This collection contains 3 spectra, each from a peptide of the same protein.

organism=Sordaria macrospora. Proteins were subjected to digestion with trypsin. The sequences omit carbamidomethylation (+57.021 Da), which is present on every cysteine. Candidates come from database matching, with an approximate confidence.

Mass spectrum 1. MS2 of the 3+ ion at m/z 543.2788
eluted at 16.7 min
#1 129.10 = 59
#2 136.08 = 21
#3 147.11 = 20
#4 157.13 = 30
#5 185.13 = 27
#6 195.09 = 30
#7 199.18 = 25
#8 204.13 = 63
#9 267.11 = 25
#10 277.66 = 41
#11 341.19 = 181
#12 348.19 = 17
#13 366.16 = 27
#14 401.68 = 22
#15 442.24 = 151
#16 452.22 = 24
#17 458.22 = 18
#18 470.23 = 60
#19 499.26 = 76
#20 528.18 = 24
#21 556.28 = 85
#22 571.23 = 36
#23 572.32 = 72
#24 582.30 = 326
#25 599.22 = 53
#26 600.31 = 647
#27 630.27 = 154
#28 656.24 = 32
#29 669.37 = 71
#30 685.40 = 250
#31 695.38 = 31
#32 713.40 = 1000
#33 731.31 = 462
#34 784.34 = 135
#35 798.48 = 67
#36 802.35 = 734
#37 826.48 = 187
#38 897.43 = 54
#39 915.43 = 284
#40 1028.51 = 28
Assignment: RAVDGTLLATCEHGK (confident, 99%)
Ions assigned: 713.40 b7, 802.35 y7, 600.31 b6, 731.31 y6, 582.30 b6-H2O, 915.43 y8, 685.40 a7, 826.48 b8, 341.19 y3, 630.27 y5, 442.24 b4, 784.34 y7-H2O, 556.28 y10-H2O(2+), 499.26 b5, 572.32 a6, 798.48 a8, 204.13 y2, 470.23 y4, 129.10 y1-H2O, 695.38 b7-H2O, 157.13 int LA-CO, 195.09 int HG, 185.13 int LA, 366.16 y6(2+), 267.11 int EH, 528.18 int TCEH, 452.22 y4-H2O, 401.68 y7(2+), 147.11 y1, 458.22 y8(2+), 348.19 b7-H2O(2+)

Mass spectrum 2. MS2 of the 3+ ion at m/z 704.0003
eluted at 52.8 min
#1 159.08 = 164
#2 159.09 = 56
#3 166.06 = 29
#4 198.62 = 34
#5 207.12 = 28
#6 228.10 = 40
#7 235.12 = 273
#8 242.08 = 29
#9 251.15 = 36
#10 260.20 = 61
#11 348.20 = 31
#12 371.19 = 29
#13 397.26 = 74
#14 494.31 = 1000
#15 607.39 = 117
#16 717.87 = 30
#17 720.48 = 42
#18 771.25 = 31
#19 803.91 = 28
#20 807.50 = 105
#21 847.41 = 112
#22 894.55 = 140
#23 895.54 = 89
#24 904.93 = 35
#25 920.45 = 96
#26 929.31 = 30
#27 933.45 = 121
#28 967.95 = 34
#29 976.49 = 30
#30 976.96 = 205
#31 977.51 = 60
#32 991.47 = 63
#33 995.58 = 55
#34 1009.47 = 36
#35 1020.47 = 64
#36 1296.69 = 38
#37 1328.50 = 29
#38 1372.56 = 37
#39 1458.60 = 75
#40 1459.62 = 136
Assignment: ASSGDSGDHDWTSSLIPHLK (confident, 99%)
Ions assigned: 494.31 y4, 235.12 int PH, 159.08 b2, 894.55 y8, 607.39 y5, 807.50 y7, 397.26 y3, 260.20 y2, 159.09 W immonium, 995.58 y9, 720.48 y6, 228.10 b3-H2O, 1296.69 y11, 251.15 int HL, 967.95 y18-NH3(2+), 348.20 int IPH, 929.31 b10, 207.12 int PH-CO

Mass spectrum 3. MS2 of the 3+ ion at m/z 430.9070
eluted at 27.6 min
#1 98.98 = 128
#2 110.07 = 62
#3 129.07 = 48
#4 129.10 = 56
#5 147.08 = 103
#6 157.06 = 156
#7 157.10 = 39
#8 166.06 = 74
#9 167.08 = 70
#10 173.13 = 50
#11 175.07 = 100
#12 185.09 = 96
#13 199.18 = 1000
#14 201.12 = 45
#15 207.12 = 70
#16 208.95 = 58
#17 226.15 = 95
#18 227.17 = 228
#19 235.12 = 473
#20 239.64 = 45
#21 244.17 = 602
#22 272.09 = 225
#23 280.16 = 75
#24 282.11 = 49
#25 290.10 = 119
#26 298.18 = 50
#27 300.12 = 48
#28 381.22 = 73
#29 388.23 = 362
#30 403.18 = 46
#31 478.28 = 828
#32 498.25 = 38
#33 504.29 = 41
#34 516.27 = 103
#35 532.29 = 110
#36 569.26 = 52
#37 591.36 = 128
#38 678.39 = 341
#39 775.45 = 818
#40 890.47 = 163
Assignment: LISSDPSLPHPK (confident, 99%)
Ions assigned: 199.18 a2, 478.28 y4, 775.45 y7, 244.17 y2, 235.12 int PH, 388.23 y7(2+), 678.39 y6, 227.17 b2, 272.09 int SSD-H2O, 890.47 y8, 157.06 int SS-H2O, 591.36 y5, 290.10 int SSD, 532.29 int PSLPH, 516.27 b5, 147.08 int SS-CO, 175.07 int SS, 185.09 int PS, 226.15 y2-H2O, 280.16 int PSL-H2O, 381.22 y3, 167.08 int PS-H2O, 207.12 int PH-CO, 110.07 H immonium, 129.10 y1-H2O, 298.18 int PSL, 173.13 int IS-CO, 282.11 int SDP-H2O, 300.12 int SDP, 403.18 int ISSD, 201.12 int IS, 239.64 y4(2+), 157.10 int PS-CO, 498.25 b5-H2O

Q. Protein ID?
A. Thioesterase domain-containing protein (SMACR_01747, A0A8S9A416).

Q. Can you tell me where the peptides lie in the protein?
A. ASSGDSGDHDWTSSLIPHLK (99-118), LISSDPSLPHPK (119-130), RAVDGTLLATCEHGK (219-233).

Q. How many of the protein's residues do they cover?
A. 47 out of 244 residues (19%).